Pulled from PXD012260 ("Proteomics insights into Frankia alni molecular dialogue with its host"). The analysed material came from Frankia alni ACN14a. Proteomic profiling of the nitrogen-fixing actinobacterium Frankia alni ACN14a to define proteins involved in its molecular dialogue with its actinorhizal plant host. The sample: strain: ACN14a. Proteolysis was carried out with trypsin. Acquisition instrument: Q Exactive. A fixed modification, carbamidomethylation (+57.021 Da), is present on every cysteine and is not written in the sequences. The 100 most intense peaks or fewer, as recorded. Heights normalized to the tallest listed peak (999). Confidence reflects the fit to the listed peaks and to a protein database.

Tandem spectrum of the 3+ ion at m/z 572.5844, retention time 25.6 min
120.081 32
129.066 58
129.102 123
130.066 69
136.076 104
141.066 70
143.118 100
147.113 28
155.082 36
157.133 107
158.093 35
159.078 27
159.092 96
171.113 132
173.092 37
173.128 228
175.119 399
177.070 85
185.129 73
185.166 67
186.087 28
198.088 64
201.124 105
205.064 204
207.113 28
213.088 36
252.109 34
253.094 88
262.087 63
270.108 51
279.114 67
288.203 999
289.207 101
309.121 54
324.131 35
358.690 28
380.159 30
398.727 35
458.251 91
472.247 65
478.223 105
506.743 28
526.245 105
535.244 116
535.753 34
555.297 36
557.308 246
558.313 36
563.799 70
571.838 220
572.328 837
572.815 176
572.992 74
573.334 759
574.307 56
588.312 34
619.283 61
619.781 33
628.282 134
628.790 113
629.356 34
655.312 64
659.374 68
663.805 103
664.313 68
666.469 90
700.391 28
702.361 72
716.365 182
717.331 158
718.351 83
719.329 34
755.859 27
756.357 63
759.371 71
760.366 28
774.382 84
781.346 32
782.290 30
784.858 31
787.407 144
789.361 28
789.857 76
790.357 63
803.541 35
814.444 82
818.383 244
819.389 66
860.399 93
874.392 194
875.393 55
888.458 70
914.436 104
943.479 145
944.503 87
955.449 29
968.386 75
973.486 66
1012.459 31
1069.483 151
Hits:
- M(ox)GGQAWGGHTCPGDLR - 99%
Modifications: oxidation on M1 | Theoretical neutral mass: 1714.7304 Da | Error: +0.6 ppm | Intensity explained: 39% | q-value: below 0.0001 | From protein: N-acetylmuramoyl-L-alanine amidase domain-containing protein (FRAAL6784, Q0RAY3)
Assigned peaks: b2-CH4SO at 141.066, internal-PG at 155.082, y1-NH3 at 158.093, imm W at 159.092, y1 at 175.119, a2 at 177.070, internal-GQ at 186.087, b3-CH4SO at 198.088, b2 at 205.064, internal-GGH at 252.109, b3 at 262.087, internal-PGD at 270.108, y2 at 288.203, y2 iso1 at 289.207, y8++ at 478.223, y9++ at 506.743, y10-H2O++ at 526.245, y10++ at 535.244, y5 at 557.308, y5 iso1 at 558.313, y11-H2O++ at 619.283, y11-H2O++ iso1 at 619.781, y11++ at 628.282, y12++ at 663.805, y12++ iso1 at 664.313, y6 at 717.331, y13-NH3++ at 719.329, y14++ at 756.357, y15++ at 784.858, y7 at 818.383, y7 iso1 at 819.389, y8 at 955.449, y9 at 1012.459, y10 at 1069.483